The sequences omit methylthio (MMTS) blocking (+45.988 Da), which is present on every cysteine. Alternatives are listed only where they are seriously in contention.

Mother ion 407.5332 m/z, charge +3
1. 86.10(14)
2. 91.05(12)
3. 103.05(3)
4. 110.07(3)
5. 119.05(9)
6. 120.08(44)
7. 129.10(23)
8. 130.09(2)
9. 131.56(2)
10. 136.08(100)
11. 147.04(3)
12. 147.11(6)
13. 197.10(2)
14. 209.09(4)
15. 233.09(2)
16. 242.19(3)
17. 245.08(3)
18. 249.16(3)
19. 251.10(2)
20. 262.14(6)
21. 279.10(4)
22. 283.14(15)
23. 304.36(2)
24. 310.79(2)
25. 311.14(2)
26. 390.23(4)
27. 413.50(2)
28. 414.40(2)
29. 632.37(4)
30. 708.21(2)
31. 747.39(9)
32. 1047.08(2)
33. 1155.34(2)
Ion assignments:
147.11,y1
262.14,y2
390.23,y3
632.37,y5
747.39,y6
311.14,b2
129.10,y1-H2O
130.09,y1-NH3
283.14,a2
242.19,internal LK
245.08,internal DE
251.10,internal YD-CO
279.10,internal YD
86.10,imm. L/I
120.08,imm. F
136.08,imm. Y
Ranking: {"YFYDELKDK": "secure, 99%"}
Calculated mass: 1219.5761 Da; Precursor mass error: +1.4 ppm; Matched intensity: 81%; From protein: LOW QUALITY PROTEIN: apolipophorins-like (LOC103505251, A0A3Q0IJI9); Observed mass: 1219.578 Da; Residues whose order the peaks leave open: Y1-F2, E5-L6

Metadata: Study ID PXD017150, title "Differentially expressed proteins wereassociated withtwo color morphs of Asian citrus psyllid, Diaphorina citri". The sample was obtained from Diaphorina citri. Whole psyllids cryoground, TCA/acetone precipitation, urea/TEAB resuspension, DTT reduction, MMTS alkylation, trypsin digestion, MCX SPE cleanup; LC-MS/MS on a Q Exactive. enzyme=trypsin. Mass spectrometer: Q Exactive.